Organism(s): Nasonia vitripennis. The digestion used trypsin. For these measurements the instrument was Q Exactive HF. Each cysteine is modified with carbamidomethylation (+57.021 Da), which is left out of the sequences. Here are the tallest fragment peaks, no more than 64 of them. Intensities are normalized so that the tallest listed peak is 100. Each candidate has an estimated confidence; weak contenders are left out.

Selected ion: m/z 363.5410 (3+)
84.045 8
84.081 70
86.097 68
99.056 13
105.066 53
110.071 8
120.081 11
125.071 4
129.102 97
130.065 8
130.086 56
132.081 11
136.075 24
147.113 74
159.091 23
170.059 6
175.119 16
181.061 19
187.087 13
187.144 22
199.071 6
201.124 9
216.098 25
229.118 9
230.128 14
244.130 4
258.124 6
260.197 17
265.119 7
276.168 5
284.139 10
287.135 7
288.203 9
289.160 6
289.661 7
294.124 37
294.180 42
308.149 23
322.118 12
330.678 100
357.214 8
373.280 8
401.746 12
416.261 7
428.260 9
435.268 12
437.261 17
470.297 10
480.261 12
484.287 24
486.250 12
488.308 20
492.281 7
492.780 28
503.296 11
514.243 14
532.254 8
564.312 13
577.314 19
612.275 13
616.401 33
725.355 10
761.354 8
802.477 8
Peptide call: SQAWKDIIK
P(correct): 0.99
Elemental formula: C50H81N13O14 | Calculated mass: 1087.6026 Da | Error: -1.3 ppm | Explained intensity: 49% | Cleavages seen: 7 of 8 | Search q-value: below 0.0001 | Measured neutral mass: 1087.601 Da
Peak labels:
129.102  y1-H2O
147.113  y1
84.081  Imm-K-NH3
86.097  Imm-L/I
130.086  y1-NH3
616.401  y5
492.780  y8-NH3++
216.098  b2
159.091  Imm-W
187.144  y3++
488.308  y4
437.261  y7++
260.197  y2
401.746  y6++
470.297  y4-H2O
428.260  y7-H2O++
373.280  y3
357.214  int KDI
84.045  Imm-Q-NH3
802.477  y6
492.281  y8-H2O++
287.135  b3
199.071  b2-NH3